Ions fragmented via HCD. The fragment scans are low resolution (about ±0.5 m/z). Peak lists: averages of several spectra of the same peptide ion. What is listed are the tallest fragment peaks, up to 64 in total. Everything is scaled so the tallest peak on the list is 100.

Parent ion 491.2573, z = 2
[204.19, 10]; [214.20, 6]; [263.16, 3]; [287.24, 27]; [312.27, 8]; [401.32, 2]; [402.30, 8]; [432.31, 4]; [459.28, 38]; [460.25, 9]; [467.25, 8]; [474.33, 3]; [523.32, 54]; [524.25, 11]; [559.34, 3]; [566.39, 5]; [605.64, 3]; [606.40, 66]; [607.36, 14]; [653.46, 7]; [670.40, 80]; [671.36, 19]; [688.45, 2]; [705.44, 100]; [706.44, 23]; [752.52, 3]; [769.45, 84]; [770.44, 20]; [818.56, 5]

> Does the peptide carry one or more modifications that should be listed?
Yes. What should be reported: oxidation on M7.

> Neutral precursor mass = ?
980.500 Da [(m/z − 1.00728) × 2].

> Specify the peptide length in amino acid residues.
The peptide has 9 residues.

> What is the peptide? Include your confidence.
1) VIVFGDM[+15.9949]GK 99%

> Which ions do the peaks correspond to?
204.19 → y2
312.27 → b3
459.28 → b4
460.25 → b4 isotope
523.32 → y5
524.25 → y5 isotope
653.46 → y6-NH3
670.40 → y6
671.36 → y6 isotope
752.52 → y7-NH3
769.45 → y7
770.44 → y7 isotope

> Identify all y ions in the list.
y2, y5, y6 and y7.

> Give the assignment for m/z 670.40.
m/z 670.40 is assigned as y6, that is, the last 6 residues (FGDMGK), charge 1+.

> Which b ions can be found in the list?
b3 and b4.